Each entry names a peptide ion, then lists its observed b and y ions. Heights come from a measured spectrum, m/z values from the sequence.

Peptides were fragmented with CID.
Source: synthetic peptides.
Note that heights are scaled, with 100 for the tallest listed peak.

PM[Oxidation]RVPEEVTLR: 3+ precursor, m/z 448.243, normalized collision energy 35
855.403(9) (b7)
843.457(14) (y7)
746.404(14) (y6)
726.360(9) (b6)
623.335(100) (y10 2+)
617.362(55) (y5)
549.817(45) (y9 2+)
528.263(14) (b9 2+)
500.265(23) (b4)
488.319(59) (y4)
477.739(27) (b8 2+)
428.205(68) (b7 2+)
422.232(41) (y7 2+)
401.197(9) (b3)
389.251(73) (y3)
363.684(55) (b6 2+)
299.163(5) (b5 2+)
288.203(9) (y2)
250.636(9) (b4 2+)
245.095(14) (b2)
175.119(14) (y1)

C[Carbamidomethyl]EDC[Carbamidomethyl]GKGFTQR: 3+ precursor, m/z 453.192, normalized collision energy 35
793.432(2) (y7)
750.255(3) (b6)
622.160(6) (b5)
608.315(37) (y5)
599.269(30) (y10 2+)
592.229(2) (b10 2+)
565.138(3) (b4)
551.294(8) (y4)
534.748(86) (y9 2+)
528.200(1) (b9 2+)
477.235(100) (y8 2+)
405.107(23) (b3)
404.225(25) (y3)
397.219(20) (y7 2+)
375.631(2) (b6 2+)
368.709(5) (y6 2+)
303.178(4) (y2)
290.081(11) (b2)
276.150(3) (y4 2+)
202.616(1) (y3 2+)
175.119(3) (y1)

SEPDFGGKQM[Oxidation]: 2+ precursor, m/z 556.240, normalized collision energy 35
946.427(2) (b9)
895.398(7) (y8)
683.318(3) (y6)
576.230(2) (b5)
536.250(5) (y5)
479.228(1) (y4)
448.203(100) (y8 2+)
217.082(2) (b2)

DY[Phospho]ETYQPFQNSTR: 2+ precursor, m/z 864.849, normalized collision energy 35
1370.634(2) (y11)
1366.499(2) (b10)
1252.456(4) (b9)
1241.591(7) (y10)
1140.543(8) (y9)
1124.397(3) (b8)
977.480(38) (y8)
880.276(18) (b6)
849.421(100) (y7)
807.335(2) (y12 2+)
752.369(21) (y6)
685.820(2) (y11 2+)
605.300(7) (y5)
589.154(9) (b4)
570.775(5) (y9 2+)
489.244(1) (y8 2+)
488.106(8) (b3)
477.242(6) (y4)
363.199(1) (y3)
359.064(3) (b2)

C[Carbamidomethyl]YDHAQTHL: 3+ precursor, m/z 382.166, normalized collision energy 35
876.331(2) (b7)
647.224(2) (b5)
576.187(11) (b4)
569.304(23) (y5)
507.198(48) (b8 2+)
498.267(45) (y4)
492.730(48) (y8 2+)
439.128(7) (b3)
411.199(100) (y7 2+)
370.208(52) (y3)
353.685(30) (y6 2+)
324.101(27) (b2)
288.597(34) (b4 2+)
285.156(23) (y5 2+)
269.161(5) (y2)
132.102(11) (y1)

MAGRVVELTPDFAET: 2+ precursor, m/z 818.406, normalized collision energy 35
1387.704(10) (b13)
1316.667(10) (b12)
1169.598(6) (b11)
1121.536(2) (y10)
1022.468(13) (y9)
957.519(100) (b9)
893.425(8) (y8)
856.471(65) (b8)
780.341(42) (y7)
758.877(44) (b14 2+)
752.886(1) (y14 2+)
743.387(15) (b7)
717.367(2) (y13 2+)
694.356(7) (b13 2+)
679.293(73) (y6)
658.837(4) (b12 2+)
614.344(18) (b6)
515.276(3) (b5)
467.214(2) (y4)
416.207(1) (b4)

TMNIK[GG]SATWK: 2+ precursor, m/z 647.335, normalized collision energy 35
1147.556(18) (b9)
1061.574(55) (y8)
961.477(10) (b8)
947.531(32) (y7)
860.429(15) (b7)
834.447(97) (y6)
789.392(7) (b6)
702.360(29) (b5)
596.811(13) (y9 2+)
592.309(79) (y5)
574.282(7) (b9 2+)
531.291(100) (y8 2+)
505.277(41) (y4)
481.242(1) (b8 2+)
474.269(12) (y7 2+)
460.222(14) (b4)
434.240(26) (y3)
430.718(1) (b7 2+)
417.727(3) (y6 2+)
395.200(1) (b6 2+)
347.138(22) (b3)
333.192(14) (y2)
233.095(16) (b2)

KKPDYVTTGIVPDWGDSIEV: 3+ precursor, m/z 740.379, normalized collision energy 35
1286.626(1) (y12)
1116.521(32) (y10)
1103.609(1) (b10)
1051.526(100) (b19 2+)
1046.018(2) (y19 2+)
1017.452(48) (y9)
990.525(3) (b9)
987.004(96) (b18 2+)
933.504(1) (b8)
930.462(12) (b17 2+)
920.400(2) (y8)
886.946(3) (b16 2+)
832.456(1) (b7)
829.433(2) (b15 2+)
805.373(2) (y7)
800.922(4) (b14 2+)
731.409(7) (b6)
707.882(5) (b13 2+)
650.369(3) (b12 2+)
632.340(3) (b5)
619.293(2) (y6)
601.843(63) (b11 2+)
552.308(53) (b10 2+)
495.766(3) (b9 2+)
469.277(1) (b4)
467.256(2) (b8 2+)
416.732(2) (b7 2+)
366.208(2) (b6 2+)
247.129(3) (y2)